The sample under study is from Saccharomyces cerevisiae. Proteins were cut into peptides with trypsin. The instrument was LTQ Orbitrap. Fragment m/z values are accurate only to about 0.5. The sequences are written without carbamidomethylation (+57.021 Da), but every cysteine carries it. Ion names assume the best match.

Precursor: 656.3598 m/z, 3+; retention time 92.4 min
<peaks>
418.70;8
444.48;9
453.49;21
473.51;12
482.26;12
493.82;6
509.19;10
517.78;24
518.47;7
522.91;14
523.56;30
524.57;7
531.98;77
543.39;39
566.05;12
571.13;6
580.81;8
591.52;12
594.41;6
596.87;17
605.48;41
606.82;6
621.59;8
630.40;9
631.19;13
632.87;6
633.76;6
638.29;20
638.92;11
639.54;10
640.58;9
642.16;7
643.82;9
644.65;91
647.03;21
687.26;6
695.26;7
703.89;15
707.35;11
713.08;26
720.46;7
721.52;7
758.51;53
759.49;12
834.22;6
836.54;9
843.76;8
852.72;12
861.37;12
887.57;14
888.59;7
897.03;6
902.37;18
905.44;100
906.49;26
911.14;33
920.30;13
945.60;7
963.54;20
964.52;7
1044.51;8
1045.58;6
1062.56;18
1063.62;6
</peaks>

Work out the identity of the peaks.
543.39 y(5)
758.51 y(7)
905.44 y(8)
453.49 y(8)(2+)
720.46 b(6)
963.54 b(8)
482.26 b(8)(2+)
1062.56 b(9)
531.98 b(9)(2+)
605.48 b(10)(2+)
713.08 b(12)(2+)
911.14 b(16)(2+)
887.57 y(8)-H2O
493.82 y(9)-H2O(2+)
945.60 b(8)-H2O
473.51 b(8)-H2O(2+)
522.91 b(9)-H2O(2+)
647.03 b(11)-H2O(2+)
703.89 b(12)-H2O(2+)
759.49 y(7) iso1
888.59 y(8)-H2O iso1
906.49 y(8) iso1
964.52 b(8) iso1
1063.62 b(9) iso1

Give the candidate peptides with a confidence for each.
ENLHILNEVFTNPSIVK
Confidence: very high, 99%

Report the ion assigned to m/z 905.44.
m/z 905.44 is assigned as y(8), that is, the last 8 residues (FTNPSIVK), charge 1+.